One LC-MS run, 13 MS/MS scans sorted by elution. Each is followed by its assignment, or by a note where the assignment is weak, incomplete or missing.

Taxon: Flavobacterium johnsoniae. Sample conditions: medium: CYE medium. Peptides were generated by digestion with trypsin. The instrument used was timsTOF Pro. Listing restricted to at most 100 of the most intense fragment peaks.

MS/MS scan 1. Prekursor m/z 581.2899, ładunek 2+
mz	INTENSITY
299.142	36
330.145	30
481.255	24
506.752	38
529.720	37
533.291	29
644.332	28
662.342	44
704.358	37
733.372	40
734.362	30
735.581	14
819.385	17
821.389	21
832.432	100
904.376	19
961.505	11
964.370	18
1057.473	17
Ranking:
  NSQVAEDASIK [strong]
Bond coverage: 4 of 10
Species: Flavobacterium johnsoniae
Measured neutral mass: 1160.565 Da
Ion assignments: 533.291: y(5), 662.342: y(6), 733.372: y(7), 832.432: y(8), 330.145: b(3), 644.332: y(6)-H2O

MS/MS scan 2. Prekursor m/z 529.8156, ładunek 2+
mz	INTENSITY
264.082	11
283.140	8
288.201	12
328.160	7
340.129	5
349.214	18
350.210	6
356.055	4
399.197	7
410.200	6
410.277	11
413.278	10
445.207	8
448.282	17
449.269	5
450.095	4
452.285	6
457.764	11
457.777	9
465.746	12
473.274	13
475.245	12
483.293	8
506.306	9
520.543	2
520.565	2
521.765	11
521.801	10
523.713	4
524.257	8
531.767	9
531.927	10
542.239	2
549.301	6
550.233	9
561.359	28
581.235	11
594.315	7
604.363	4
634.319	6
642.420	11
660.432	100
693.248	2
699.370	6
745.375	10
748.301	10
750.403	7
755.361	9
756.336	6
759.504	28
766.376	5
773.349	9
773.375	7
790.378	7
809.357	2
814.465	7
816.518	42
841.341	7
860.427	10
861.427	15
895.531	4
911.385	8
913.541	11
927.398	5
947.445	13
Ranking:
  GANGVVIVTTK [very strong]
Bond coverage: 6 of 10
Species: Flavobacterium johnsoniae
Measured neutral mass: 1057.617 Da
Ion assignments: 349.214: y(3), 448.282: y(4), 561.359: y(5), 660.432: y(6), 759.504: y(7), 816.518: y(8), 399.197: b(5), 642.420: y(6)-H2O, 913.541: y(9)-NH3, 594.315: b(7)-NH3, 413.278: int. VIVT

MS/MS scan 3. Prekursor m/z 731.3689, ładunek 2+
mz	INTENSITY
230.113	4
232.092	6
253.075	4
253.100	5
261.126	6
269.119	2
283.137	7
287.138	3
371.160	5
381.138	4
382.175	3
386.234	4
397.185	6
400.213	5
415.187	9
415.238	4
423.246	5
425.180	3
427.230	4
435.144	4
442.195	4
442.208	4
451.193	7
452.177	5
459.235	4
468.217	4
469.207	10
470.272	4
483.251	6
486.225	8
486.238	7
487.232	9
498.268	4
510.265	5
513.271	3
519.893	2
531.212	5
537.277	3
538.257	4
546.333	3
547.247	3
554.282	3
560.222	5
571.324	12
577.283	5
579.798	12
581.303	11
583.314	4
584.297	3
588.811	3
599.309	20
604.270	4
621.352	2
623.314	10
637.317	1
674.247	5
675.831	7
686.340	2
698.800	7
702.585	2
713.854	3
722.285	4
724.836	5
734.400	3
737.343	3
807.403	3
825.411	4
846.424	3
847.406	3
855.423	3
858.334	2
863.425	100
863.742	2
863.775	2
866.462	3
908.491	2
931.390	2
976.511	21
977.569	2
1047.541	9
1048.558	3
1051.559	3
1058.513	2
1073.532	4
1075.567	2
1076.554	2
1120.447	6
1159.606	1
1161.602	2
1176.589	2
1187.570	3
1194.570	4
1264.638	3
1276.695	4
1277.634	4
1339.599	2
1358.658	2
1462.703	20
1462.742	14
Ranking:
  NATQAIPESQFQK [very strong]
Bond coverage: 6 of 12
Measured neutral mass: 1460.723 Da
Ion assignments: 863.425: y(7), 976.511: y(8), 1047.541: y(9), 287.138: b(3), 415.187: b(4), 486.225: b(5), 599.309: b(6), 825.411: b(8), 1187.570: b(11), 579.798: y(10)-NH3²⁺, 397.185: b(4)-H2O, 468.217: b(5)-H2O, 469.207: b(5)-NH3, 581.303: b(6)-H2O, 807.403: b(8)-H2O, 442.195: int. PESQ

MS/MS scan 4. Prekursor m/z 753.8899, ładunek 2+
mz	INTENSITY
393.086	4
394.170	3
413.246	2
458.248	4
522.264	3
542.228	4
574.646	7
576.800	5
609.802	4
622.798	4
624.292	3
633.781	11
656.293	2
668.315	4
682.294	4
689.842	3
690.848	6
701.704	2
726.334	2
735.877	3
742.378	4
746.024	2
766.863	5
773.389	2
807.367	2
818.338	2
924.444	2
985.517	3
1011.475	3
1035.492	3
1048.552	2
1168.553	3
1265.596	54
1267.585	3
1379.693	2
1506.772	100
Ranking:
  KLPSAGGTLC[Carbamidomethyl]PSYR [strong]
Bond coverage: 5 of 13
Species: Flavobacterium johnsoniae
Measured neutral mass: 1505.765 Da
Ion assignments: 522.264: y(4), 682.294: y(5), 1168.553: y(11), 1265.596: y(12), 689.842: y(13)²⁺, 413.246: b(9)²⁺, 985.517: b(10), 624.292: y(12)-H2O²⁺, 576.800: b(12)-NH3²⁺, 1506.772: precursor

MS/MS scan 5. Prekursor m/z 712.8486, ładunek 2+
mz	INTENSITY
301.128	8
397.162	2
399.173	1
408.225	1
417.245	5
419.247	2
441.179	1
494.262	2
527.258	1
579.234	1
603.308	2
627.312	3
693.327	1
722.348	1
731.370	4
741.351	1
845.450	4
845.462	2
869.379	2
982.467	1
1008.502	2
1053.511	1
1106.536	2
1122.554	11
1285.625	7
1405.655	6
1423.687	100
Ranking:
  [Acetyl]-M[Oxidation]INYIHIDGYK [strong]
Bond coverage: 4 of 10
Species: Flavobacterium johnsoniae
Measured neutral mass: 1423.683 Da
Ion assignments: 845.450: y(7), 1008.502: y(8), 1122.554: y(9), 693.327: b(5), 399.173: b(3)-H2O
Likely also present: TASLAIM[Oxidation]NNPSYK (2+, m/z 713.35): 494.262: y(4), 722.348: y(6), 869.379: y(7), 982.467: y(8)

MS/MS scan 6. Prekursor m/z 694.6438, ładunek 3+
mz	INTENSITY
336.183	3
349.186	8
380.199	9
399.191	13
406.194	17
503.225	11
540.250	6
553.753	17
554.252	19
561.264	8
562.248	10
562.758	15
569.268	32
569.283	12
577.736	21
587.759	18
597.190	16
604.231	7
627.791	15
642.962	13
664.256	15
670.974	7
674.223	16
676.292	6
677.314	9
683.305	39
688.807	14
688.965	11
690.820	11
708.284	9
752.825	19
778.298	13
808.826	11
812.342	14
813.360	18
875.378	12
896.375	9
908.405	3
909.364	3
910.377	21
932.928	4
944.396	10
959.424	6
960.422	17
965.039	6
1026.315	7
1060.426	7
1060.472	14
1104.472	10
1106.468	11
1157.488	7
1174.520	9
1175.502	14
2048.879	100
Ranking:
  LNTSYNNTNTFQDYGSSR [strong]
Bond coverage: 6 of 17
Species: Flavobacterium johnsoniae
Measured neutral mass: 2080.910 Da
Ion assignments: 349.186: y(3), 569.268: y(5), 812.342: y(7), 959.424: y(8), 1060.472: y(9), 1174.520: y(10), 587.759: y(10)²⁺, 908.405: b(8), 1157.488: y(10)-NH3, 399.191: b(4)-NH3, 561.264: b(5)-H2O, 562.248: b(5)-NH3, 676.292: b(6)-NH3, 1106.468: b(10)-NH3, 688.965: precursor-NH3³⁺

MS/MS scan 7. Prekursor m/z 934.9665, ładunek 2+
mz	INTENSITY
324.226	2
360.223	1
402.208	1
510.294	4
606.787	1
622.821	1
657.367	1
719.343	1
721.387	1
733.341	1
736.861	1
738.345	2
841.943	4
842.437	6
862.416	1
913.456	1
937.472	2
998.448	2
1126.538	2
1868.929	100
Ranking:
  GEPIIFSKDEEYTNVK [strong]
Bond coverage: 5 of 15
Species: Flavobacterium johnsoniae
Measured neutral mass: 1867.918 Da
Ion assignments: 360.223: y(3), 606.787: y(10)²⁺, 736.861: y(12)²⁺, 841.943: y(14)²⁺, 510.294: b(5), 657.367: b(6), 1868.929: precursor

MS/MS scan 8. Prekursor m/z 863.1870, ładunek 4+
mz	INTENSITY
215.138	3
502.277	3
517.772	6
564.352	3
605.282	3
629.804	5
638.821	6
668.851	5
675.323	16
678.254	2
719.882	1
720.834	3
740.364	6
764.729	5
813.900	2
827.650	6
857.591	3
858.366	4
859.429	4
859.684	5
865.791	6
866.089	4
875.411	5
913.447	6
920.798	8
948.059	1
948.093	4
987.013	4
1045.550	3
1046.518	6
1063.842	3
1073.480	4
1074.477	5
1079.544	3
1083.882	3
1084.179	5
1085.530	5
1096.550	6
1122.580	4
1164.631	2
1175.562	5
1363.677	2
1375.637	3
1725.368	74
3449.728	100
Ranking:
  SILLHKEDNNQADYAIIHNTLQKDPTNSEK [weak]
Measured neutral mass: 3448.719 Da
Ion assignments: 675.323: y(6), 1046.518: y(9), 1079.544: y(19)²⁺, 1083.882: y(28)³⁺, 564.352: b(5), 1363.677: b(12), 913.447: b(16)²⁺, 1725.368: precursor²⁺, 3449.728: precursor

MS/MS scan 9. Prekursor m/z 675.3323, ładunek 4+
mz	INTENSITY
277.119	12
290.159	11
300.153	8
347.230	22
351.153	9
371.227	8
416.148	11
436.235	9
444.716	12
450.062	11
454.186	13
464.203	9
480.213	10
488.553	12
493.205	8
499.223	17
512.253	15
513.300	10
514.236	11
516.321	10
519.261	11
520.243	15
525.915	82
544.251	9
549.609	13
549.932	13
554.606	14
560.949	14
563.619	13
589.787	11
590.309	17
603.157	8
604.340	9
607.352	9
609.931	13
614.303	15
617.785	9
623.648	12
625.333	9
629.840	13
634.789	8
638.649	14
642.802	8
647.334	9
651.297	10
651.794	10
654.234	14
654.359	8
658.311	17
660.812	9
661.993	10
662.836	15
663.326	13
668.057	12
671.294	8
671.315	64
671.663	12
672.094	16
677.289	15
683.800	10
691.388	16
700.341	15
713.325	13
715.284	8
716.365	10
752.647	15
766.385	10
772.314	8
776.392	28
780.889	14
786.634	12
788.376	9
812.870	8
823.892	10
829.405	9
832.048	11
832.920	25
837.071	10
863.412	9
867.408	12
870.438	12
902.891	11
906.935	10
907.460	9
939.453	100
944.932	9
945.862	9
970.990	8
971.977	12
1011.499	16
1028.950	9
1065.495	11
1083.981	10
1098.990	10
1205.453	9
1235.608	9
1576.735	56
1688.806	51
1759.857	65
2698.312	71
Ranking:
  INHDYIERPGEHNLAYWENSLK [very strong]
Bond coverage: 11 of 21
Species: Flavobacterium johnsoniae
Measured neutral mass: 2697.300 Da
Ion assignments: 347.230: y(3), 590.309: y(5), 776.392: y(6), 939.453: y(7), 780.889: y(13)²⁺, 829.405: y(14)²⁺, 907.460: y(15)²⁺, 971.977: y(16)²⁺, 480.213: b(4), 788.376: b(13)²⁺, 525.915: b(13)³⁺, 1688.806: b(14), 563.619: b(14)³⁺, 1759.857: b(15), 867.408: b(7)-H2O, 512.253: b(8)-H2O²⁺, 589.787: b(10)-NH3²⁺, 2698.312: precursor, 436.235: int. HNLA

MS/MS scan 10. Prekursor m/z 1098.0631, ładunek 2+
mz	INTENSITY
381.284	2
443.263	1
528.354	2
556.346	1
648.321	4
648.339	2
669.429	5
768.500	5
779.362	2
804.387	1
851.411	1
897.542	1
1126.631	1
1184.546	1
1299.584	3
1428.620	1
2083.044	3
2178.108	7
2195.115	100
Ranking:
  LPVVFIVENNGYAMGTSVER [strong]
Bond coverage: 7 of 19
Species: Flavobacterium johnsoniae
Measured neutral mass: 2194.112 Da
Ion assignments: 648.339: y(6), 779.362: y(7), 1184.546: y(11), 556.346: b(5), 669.429: b(6), 768.500: b(7), 897.542: b(8), 528.354: a(5), 2195.115: precursor

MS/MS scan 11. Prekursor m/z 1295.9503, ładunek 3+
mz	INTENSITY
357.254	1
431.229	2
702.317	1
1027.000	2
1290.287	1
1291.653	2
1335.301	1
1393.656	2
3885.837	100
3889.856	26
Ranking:
  VDIMDQAINTNIIVDHVSGSFEHNYAWDNTEPLK [weak]
Measured neutral mass: 3884.829 Da
Ion assignments: 357.254: y(3), 702.317: b(6), 1290.287: precursor-NH3³⁺, 3885.837: precursor

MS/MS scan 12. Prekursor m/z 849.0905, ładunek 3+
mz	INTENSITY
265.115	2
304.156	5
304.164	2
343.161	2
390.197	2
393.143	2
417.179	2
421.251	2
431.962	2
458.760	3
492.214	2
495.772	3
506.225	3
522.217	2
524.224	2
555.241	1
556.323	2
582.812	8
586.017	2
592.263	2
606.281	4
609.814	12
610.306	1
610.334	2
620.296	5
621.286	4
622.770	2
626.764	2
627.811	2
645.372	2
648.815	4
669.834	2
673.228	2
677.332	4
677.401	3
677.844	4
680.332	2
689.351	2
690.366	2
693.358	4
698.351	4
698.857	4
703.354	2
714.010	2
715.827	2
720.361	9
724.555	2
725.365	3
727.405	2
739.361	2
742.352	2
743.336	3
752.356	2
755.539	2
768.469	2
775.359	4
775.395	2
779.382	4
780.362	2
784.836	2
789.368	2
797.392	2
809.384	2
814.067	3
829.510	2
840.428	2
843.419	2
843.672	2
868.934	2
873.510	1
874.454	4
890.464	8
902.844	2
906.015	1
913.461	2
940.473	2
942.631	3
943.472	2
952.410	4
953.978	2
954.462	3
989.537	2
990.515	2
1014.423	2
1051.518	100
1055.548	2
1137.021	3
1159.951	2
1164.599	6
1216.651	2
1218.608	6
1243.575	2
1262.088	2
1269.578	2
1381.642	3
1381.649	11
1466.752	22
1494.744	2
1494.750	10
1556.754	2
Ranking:
  YDKDVVGLVGGDYIPFNFLEER [very strong]
Bond coverage: 11 of 21
Species: Flavobacterium johnsoniae
Measured neutral mass: 2544.250 Da
Ion assignments: 304.164: y(2), 693.358: y(5), 954.462: y(7), 1051.518: y(8), 1164.599: y(9), 582.812: y(9)²⁺, 1556.754: y(13), 913.461: y(16)²⁺, 522.217: b(4), 621.286: b(5), 720.361: b(6), 890.464: b(8), 989.537: b(9), 1218.608: b(12), 609.814: b(12)²⁺, 1381.649: b(13), 1494.750: b(14), 953.978: y(17)-H2O²⁺, 739.361: b(14)-NH3²⁺, 1466.752: a(14), 843.419: precursor-NH3³⁺, 393.143: int. GGDY

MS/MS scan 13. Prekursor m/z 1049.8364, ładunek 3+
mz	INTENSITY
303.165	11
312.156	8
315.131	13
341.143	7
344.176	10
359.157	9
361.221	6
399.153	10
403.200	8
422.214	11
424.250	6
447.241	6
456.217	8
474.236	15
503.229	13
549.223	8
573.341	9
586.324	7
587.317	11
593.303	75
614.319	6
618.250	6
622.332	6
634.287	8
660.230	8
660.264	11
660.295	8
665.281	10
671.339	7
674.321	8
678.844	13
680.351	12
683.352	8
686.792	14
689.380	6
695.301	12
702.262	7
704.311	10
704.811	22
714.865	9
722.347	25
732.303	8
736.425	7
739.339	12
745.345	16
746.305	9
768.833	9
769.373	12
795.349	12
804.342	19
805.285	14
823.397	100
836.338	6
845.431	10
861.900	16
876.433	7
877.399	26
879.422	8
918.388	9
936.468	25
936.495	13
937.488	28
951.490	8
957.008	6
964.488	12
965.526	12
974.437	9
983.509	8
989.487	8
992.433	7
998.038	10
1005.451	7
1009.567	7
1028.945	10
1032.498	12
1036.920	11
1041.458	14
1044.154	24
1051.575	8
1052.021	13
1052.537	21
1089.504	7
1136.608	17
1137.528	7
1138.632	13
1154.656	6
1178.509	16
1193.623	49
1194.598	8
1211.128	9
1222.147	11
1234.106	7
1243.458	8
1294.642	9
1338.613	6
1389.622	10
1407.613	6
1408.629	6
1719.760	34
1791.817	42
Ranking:
  VGYDNNTLDWGTAEALAYGSLLTEGFDVR [strong]
Bond coverage: 12 of 28
Species: Flavobacterium johnsoniae
Measured neutral mass: 3146.487 Da
Ion assignments: 593.303: y(5), 722.347: y(6), 823.397: y(7), 936.468: y(8), 1136.608: y(10), 1193.623: y(11), 678.844: y(12)²⁺, 549.223: b(5), 877.399: b(8), 992.433: b(9), 1178.509: b(10), 1407.613: b(13), 1791.817: b(17), 403.200: y(7)-H2O²⁺, 1234.106: y(23)-H2O²⁺, 746.305: b(7)-H2O, 1389.622: b(13)-H2O, 1044.154: precursor-NH3³⁺, 359.157: int. GTAE